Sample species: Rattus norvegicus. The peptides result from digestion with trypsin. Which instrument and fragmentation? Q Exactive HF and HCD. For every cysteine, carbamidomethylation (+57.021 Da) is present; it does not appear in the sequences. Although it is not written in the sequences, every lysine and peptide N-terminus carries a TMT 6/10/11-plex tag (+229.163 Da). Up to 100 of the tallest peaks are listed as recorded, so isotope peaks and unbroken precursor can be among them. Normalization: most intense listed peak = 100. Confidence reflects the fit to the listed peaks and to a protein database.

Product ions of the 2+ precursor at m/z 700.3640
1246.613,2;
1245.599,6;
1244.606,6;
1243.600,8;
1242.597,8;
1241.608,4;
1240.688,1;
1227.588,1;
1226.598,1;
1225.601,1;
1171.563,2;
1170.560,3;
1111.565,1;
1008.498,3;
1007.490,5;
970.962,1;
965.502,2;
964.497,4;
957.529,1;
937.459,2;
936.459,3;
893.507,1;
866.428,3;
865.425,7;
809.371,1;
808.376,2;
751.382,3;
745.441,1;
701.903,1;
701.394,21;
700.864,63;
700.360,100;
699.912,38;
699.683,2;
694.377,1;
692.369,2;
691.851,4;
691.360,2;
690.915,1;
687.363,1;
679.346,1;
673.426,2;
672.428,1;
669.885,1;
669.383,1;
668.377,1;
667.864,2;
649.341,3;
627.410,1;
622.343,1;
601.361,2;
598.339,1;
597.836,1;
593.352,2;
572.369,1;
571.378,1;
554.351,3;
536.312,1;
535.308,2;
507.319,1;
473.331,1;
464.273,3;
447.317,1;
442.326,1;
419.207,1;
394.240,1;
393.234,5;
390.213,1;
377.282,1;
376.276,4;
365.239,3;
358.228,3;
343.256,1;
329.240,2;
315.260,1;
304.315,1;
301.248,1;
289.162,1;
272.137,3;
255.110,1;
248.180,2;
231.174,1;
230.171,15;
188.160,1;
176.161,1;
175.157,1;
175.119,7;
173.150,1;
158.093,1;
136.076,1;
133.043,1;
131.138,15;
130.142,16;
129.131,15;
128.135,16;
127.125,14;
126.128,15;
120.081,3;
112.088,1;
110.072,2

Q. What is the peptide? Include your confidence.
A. YAASENVFNR - 99%

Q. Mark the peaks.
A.
112.088: imm(R-NH3)
120.081: imm(F)
126.128: tag reporter
127.125: tag reporter
128.135: tag reporter
129.131: tag reporter
130.142: tag reporter
131.138: tag reporter
136.076: imm(Y)
158.093: y(1)-NH3
175.119: y(1)
230.171: tag ion
231.174: tag ion+i
272.137: y(2)-NH3
289.162: y(2)
365.239: a(1)
393.234: b(1)
394.240: b(1)+i
419.207: y(3)-NH3
464.273: b(2)
507.319: a(3)
535.308: b(3)
536.312: b(3)+i
622.343: b(4)
649.341: y(5)
691.360: prec-H2O^2
691.851: prec-NH3^2
700.360: prec^2
700.864: prec^2+i
751.382: b(5)
865.425: b(6)
866.428: b(6)+i
936.459: y(8)
937.459: y(8)+i
964.497: b(7)
965.502: b(7)+i
1007.490: y(9)
1008.498: y(9)+i
1111.565: b(8)
1225.601: b(9)
1226.598: b(9)+i

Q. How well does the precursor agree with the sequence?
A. +2.8 ppm, based on a calculated m/z of 700.3620.